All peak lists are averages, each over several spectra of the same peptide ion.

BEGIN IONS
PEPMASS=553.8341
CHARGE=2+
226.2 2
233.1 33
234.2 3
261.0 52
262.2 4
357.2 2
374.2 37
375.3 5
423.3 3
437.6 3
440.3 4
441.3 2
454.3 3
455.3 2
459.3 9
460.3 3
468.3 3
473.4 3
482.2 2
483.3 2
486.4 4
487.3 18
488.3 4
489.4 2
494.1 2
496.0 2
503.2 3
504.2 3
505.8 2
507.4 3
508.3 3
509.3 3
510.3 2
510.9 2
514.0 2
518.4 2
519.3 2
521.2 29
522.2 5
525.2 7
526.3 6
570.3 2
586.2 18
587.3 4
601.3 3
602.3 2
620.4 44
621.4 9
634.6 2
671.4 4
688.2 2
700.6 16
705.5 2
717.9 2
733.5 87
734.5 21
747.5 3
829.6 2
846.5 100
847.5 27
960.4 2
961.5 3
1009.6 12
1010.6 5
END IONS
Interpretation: PYIIVFLNK, probability 99%
Modified residues: none; Chemical formula: C56H87N11O12; Monoisotopic mass: 1105.6536 Da; Explained intensity: 79%; Backbone bonds with an ion: 6 of 8; Residues the ladder does not order: F6-N8
Annotated peaks:
233.1 → a(2)
261.0 → y(2) or b(2)
374.2 → y(3) or b(3)
459.3 → a(4)
487.3 → b(4)
488.3 → b(4) isotope
521.2 → y(4)
522.2 → y(4) isotope
586.2 → b(5)
587.3 → b(5) isotope
620.4 → y(5)
621.4 → y(5) isotope
733.5 → y(6)
734.5 → y(6) isotope
846.5 → y(7)
847.5 → y(7) isotope
960.4 → b(8)
1009.6 → y(8)
1010.6 → y(8) isotope

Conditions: Organism: Escherichia coli. Peptides were fragmented with CID. Fragment m/z values are accurate only to about 0.5.